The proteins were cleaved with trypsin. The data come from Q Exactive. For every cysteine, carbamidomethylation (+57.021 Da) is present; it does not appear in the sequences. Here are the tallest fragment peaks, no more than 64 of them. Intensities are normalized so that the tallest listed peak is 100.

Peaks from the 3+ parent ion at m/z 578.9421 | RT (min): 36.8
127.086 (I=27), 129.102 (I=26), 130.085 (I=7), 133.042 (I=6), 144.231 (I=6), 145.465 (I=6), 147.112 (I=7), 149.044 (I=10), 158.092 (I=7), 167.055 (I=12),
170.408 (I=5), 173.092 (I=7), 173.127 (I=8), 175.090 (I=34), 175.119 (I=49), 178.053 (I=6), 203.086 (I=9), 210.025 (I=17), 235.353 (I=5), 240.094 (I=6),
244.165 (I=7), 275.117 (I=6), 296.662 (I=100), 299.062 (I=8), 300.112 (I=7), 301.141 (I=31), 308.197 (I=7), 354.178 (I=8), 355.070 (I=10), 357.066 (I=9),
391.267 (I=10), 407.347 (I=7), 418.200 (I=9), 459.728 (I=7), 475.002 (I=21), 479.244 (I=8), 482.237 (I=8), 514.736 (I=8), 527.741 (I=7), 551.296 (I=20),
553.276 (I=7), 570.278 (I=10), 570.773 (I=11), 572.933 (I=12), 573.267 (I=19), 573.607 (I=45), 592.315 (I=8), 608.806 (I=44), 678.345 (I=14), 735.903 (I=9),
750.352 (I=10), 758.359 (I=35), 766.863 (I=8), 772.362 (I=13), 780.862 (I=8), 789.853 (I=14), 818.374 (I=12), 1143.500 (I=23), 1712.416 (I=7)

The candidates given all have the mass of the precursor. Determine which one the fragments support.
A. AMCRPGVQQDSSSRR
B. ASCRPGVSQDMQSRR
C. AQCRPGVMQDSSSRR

It's A: AMCRPGVQQDSSSRR. b and y ions with a match: 13 for A, 2 for B and 8 for C.

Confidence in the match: 0.99
Marked peaks: 175.119: y1 +R, 592.315: y5, 296.662: y5^2, 354.178: y6^2 +D, 418.200: y7^2 +Q, 482.237: y8^2 +Q, 608.806: y11^2 +PGV, 766.863: y13^2 +CR, 203.086: b2 +AM, 772.362: b7, 514.736: b9^2 +QQ, 1143.500: b10 +D, 780.862: b14^2, 158.092: y1-NH3, 818.374: y7-NH3, 678.345: y12-NH3^2, 758.359: y13-NH3^2, 175.090: a2, 572.933: p-H2O^3, 573.267: p-NH3^3, 133.042: immonium C(cam)